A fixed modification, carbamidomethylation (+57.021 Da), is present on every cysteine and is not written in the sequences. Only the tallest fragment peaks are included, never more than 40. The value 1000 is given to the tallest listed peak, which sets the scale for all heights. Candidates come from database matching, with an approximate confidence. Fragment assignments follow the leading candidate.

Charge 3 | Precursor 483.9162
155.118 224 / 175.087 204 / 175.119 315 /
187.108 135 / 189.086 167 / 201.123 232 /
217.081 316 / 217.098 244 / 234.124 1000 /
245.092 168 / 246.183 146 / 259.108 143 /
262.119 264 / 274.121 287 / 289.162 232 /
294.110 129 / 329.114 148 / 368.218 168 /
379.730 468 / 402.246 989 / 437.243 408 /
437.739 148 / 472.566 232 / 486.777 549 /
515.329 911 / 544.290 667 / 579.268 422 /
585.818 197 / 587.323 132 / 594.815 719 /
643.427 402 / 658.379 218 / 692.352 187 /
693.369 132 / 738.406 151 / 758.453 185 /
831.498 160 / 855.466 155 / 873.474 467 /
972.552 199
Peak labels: y1 = 175.119 | y2 = 289.162 | y3 = 402.246 | y4 = 515.329 | y5 = 643.427 | y6 = 758.453 | y6(2+) = 379.730 | y7 = 873.474 | y7(2+) = 437.243 | y8 = 972.552 | y8(2+) = 486.777 | y9(2+) = 544.290 | y10(2+) = 594.815 | b2 = 262.119 | y7-H2O = 855.466 | b2-NH3 = 245.092 | a2 = 234.124 | int. TD-CO = 189.086 | int. TD = 217.081
Matches:
1) NFTDVDDKIINR | 99%
Molecular formula: C62H100N18O22 | Precursor error: +0.6 ppm | Matched intensity: 68% | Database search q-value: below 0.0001 | Source protein: Cysteine--tRNA ligase (cysS, O67163) | Protein positions: 67-78 | Organism: Aquifex aeolicus | Residues the ladder does not order: N1-F2

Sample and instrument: Taxonomy: Aquifex aeolicus. Experimental condition: strain: VF5; material: cells; medium: SME mineral medium with H2/CO2 and thiosulfate; time: late exponential phase; extract: soluble fraction. The proteins underwent trypsin digestion. The instrument was Q Exactive, and the fragmentation method was HCD.